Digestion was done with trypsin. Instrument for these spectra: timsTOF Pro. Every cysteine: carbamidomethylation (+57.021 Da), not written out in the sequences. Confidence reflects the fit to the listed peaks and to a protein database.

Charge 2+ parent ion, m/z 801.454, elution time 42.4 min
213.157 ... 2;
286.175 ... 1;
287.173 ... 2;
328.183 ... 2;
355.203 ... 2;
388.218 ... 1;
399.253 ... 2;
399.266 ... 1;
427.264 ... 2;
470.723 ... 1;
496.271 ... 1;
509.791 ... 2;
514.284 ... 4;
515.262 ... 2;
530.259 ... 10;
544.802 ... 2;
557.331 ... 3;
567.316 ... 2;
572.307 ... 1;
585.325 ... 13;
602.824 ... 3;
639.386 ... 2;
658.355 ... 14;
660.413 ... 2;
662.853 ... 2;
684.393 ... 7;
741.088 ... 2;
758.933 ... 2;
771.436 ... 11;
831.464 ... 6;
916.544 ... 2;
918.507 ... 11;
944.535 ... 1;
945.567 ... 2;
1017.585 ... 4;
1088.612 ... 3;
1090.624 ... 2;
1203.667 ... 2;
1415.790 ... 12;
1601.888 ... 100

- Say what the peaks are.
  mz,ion
286.175,b3
399.266,b4
496.271,b5-H2O
514.284,b5
530.259,y4
544.802,y9++
557.331,a6
567.316,b6-H2O
585.325,b6
658.355,y5
684.393,b7
771.436,y6
831.464,b8
918.507,y7
944.535,b9
1017.585,y8
1088.612,y9
1415.790,y12
1601.888,precursor

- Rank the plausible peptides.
  #1 SVVLDAVFLKPEER | 90%